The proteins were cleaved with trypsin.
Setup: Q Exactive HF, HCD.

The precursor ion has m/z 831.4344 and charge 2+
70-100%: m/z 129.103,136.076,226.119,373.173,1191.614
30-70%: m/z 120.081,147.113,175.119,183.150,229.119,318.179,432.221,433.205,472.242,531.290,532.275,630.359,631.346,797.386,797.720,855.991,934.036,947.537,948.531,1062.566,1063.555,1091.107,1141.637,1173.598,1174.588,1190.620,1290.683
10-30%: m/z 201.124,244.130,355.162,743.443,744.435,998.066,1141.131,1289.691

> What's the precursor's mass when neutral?
In daltons, 1660.854, from (m/z − 1.00728) × 2.

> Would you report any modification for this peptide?
Negative.

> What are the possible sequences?
GSVEVQDGFLVVNGNK
Conf.: almost certain
Other possibilities: none close

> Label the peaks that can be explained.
[(226.119, "b3-H2O"), (129.103, "y1-H2O"), (1191.614, "y11 iso1"), (373.173, "b4"), (531.290, "y5"), (1190.620, "y11"), (1062.566, "y10"), (229.119, "int VE"), (432.221, "y4"), (120.081, "imm(F)"), (318.179, "y3"), (1290.683, "y12 iso1"), (947.537, "y9"), (472.242, "b5"), (147.113, "y1"), (630.359, "y6"), (1173.598, "y11-NH3"), (355.162, "b4-H2O"), (201.124, "int VE-CO"), (743.443, "y7"), (244.130, "b3"), (1289.691, "y12")]

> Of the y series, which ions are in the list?
y1, y3, y4, y5, y6, y7, y9, y10, y11 and y12.

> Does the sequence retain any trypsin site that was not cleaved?
Missed cleavages: none.

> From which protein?
Glyceraldehyde-3-phosphate dehydrogenase (BmGAPDH, Q1EPM0), residues 55 to 70; the same sequence is also encoded elsewhere (other genes: 1).

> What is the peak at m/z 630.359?
The ion observed at m/z 630.359 is y6. It represents the last 6 residues (VVNGNK), charge 1+.